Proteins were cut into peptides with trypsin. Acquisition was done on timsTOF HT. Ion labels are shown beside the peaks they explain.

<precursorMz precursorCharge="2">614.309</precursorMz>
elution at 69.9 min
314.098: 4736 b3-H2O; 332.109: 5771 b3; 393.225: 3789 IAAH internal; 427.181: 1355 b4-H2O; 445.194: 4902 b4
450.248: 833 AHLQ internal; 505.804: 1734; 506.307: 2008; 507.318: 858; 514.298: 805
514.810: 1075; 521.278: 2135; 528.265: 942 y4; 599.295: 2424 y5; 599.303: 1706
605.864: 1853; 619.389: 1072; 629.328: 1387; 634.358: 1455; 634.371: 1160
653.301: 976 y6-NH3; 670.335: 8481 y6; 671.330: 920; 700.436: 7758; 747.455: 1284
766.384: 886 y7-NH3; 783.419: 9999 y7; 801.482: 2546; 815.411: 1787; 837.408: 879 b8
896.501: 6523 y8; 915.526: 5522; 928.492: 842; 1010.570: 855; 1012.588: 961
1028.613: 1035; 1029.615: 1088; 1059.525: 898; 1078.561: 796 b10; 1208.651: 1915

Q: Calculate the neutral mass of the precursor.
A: M = (m/z − 1.00728) × 2 = 1226.603 Da.

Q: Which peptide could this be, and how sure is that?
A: DSELIAAHLQM
Posterior probability: 99%
Competing matches: none in contention

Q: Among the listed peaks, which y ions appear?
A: y4, y5, y6, y7 and y8.

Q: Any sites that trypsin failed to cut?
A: None present.